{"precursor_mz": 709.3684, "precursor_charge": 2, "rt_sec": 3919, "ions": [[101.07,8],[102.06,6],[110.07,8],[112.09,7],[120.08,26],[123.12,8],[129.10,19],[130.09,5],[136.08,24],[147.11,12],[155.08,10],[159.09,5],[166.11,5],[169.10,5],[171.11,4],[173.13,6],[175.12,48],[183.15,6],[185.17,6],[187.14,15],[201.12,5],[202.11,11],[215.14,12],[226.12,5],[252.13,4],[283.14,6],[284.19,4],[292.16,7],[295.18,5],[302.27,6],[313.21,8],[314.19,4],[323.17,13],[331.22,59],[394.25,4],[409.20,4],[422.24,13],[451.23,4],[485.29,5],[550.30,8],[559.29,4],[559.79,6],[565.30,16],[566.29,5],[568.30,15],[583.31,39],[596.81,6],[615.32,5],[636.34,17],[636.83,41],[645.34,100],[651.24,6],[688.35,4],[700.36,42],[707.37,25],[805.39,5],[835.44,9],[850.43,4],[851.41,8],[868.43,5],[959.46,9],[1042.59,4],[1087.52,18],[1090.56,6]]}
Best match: GAPGPAVGLDHDRR
Match probability: 99%
Next best: -
Intensity explained: 67% | Bonds covered: 8 of 13 | From protein: Superoxide dismutase (Esi_0056_0049, D8LPY1) | Residues: 71-84 | Protein's organism: Ectocarpus siliculosus | Termini: one end was not made by the enzyme | Order not shown by the fragments: G1-A2, P5-A6, G8-D10, H11-D12
Explained peaks:
101.07 → a2
110.07 → imm H
112.09 → imm R-NH3
155.08 → int PG
169.10 → int AP
171.11 → int AV
175.12 → y1
226.12 → b3
252.13 → int PGP
283.14 → b4
313.21 → y2-H2O
314.19 → y2-NH3
323.17 → int APGP
331.22 → y2
409.20 → int HDR
422.24 → int PGPAV
451.23 → b6
550.30 → b7
559.29 → y10-H2O^2
559.79 → y10-NH3^2
565.30 → y4-H2O
568.30 → y10^2
583.31 → y4
596.81 → y11^2
636.34 → y12-H2O^2
636.83 → y12-NH3^2
645.34 → y12^2
700.36 → precursor-H2O^2
835.44 → b10
850.43 → y7-H2O
851.41 → y7-NH3
868.43 → y7
1087.52 → b12

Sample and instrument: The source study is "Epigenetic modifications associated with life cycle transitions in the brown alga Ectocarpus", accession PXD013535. Source species: Ectocarpus siliculosus. Conditions of this sample: strain: Ec32; material: histones from isolated nuclei; extract: acid-extracted histones, SDS-PAGE gel band, protease digest. Protein cleavage by trypsin. How were the spectra acquired? On Q Exactive HF-X, using HCD.